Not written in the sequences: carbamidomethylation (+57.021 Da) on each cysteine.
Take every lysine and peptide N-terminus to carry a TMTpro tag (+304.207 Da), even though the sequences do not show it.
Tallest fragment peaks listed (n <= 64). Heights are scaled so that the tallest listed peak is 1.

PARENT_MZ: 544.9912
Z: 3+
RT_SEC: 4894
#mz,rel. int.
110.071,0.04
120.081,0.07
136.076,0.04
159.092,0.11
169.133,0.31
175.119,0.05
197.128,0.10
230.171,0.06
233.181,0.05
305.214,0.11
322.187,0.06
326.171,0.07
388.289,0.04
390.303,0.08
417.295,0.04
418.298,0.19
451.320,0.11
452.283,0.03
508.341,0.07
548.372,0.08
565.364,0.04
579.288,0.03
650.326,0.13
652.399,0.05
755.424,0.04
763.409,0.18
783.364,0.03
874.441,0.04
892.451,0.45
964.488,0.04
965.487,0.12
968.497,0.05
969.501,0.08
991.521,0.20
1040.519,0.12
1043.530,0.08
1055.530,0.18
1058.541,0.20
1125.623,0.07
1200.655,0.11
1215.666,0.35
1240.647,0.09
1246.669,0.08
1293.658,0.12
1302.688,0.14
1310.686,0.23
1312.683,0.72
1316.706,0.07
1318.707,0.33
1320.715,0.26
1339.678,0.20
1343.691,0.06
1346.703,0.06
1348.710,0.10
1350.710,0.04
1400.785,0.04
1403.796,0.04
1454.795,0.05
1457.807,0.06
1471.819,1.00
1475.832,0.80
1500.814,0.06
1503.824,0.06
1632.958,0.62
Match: unknown

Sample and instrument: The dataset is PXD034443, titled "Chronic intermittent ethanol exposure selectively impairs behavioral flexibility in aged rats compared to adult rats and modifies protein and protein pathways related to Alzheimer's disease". The sample was obtained from Rattus norvegicus. Conditions of this sample: material: hippocampus; time: aged (70 weeks old at start); tmt mix: ethanol gavage and water gavage rats; fraction: 18. The enzyme used for digestion was trypsin. Spectra from Q Exactive HF.